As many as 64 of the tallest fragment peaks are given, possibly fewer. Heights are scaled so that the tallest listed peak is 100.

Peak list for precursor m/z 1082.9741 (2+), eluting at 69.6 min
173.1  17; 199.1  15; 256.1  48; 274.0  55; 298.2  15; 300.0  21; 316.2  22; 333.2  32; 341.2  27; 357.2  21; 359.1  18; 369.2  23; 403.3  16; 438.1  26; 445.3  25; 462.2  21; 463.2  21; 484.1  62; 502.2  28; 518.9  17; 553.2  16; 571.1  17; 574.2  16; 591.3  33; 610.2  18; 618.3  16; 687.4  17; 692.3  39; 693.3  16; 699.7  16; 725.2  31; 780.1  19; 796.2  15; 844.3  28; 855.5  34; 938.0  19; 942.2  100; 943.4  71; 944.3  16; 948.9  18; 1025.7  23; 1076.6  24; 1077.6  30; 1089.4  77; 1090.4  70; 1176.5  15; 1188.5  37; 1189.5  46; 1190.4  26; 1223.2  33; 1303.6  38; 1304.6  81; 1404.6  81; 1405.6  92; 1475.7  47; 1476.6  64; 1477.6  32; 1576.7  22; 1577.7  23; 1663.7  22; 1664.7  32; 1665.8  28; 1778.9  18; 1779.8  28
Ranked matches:
  EGSLDSTATDVFSYTEEGEK (confidence 99%)
Modifications: none
Elemental formula: C91H137N21O40
Precursor error: +0.2 ppm
Matched intensity: 49%
Bonds covered: 15 of 19
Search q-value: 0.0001
Measured neutral mass: 2163.934 Da
Stretches of unproven order: E1-S3, G18-K20
Fragment matches:
ion	m/z
b3-H2O	256.1
b3	274.0
y3-NH3	316.2
y3	333.2
a4	359.1
b4-H2O	369.2
y4-NH3	445.3
y4	462.2
b5-H2O	484.1
b5	502.2
b6-H2O	571.1
y5-NH3	574.2
y5	591.3
y6	692.3
y6 isotope	693.3
b9-H2O	844.3
y7	855.5
y8	942.2
b11	1076.6
y9	1089.4
y10	1188.5
y11	1303.6
y12	1404.6
y13	1475.7
y14	1576.7
y14 isotope	1577.7
y15	1663.7
y16	1778.9

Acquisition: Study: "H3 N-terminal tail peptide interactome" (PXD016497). The sample was obtained from Xenopus laevis. Sample details: material: egg extract; extract: biotinylated H3.3 N-terminal tail peptide pull-down, streptavidin beads. The proteins were cleaved with trypsin. Setup: Orbitrap Fusion, HCD. Fragment tolerance: 0.5 m/z.